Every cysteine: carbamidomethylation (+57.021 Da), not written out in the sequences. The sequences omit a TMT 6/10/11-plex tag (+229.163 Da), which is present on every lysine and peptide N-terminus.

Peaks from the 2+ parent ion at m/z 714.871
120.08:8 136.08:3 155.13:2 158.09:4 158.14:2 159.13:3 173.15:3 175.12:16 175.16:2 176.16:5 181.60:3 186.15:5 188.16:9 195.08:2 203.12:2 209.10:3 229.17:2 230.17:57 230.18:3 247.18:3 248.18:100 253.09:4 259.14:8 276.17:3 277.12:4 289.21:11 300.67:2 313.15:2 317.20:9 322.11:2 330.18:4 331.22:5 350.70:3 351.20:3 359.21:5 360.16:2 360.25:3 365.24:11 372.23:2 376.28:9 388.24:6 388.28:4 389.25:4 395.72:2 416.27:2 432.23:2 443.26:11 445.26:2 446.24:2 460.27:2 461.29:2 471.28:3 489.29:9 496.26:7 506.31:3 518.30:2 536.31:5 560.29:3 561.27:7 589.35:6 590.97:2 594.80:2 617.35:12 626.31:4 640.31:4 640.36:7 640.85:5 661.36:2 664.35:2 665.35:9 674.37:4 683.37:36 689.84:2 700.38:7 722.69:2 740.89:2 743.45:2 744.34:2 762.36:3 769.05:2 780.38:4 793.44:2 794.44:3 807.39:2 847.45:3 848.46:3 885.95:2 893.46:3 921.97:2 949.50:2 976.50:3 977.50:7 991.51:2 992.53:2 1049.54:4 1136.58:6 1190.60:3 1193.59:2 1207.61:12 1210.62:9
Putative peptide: SATQM(+15.99)FELTR - 99%
PTMs: oxidation on M5
Elemental formula: C58[13C]4H102N15[15N]O20S
Calculated mass: 1427.7282 Da
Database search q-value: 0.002
From protein: Disheveled-associated activator of morphogenesis 1 (Daam1, A0A8I6GM04)
Location: 359-368
Residues the ladder does not order: M5-F6
Fragment matches: 175.12 y1; 276.17 y2; 389.25 y3; 518.30 y4; 317.20 b1; 388.24 b2; 489.29 b3; 617.35 b4; 158.09 y1-NH3; 259.14 y2-NH3; 372.23 y3-NH3; 977.50 y8-CH4SO; 471.28 b3-H2O; 700.38 b5-CH4SO; 847.45 b6-CH4SO; 976.50 b7-CH4SO; 289.21 a1; 360.25 a2; 461.29 a3; 589.35 a4; 120.08 immonium F; 230.17 tag ion

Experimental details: Derived from Rattus norvegicus. Sample details: material: whole brain. The protease here was trypsin. Fragment spectra were generated by HCD and measured on Orbitrap Fusion.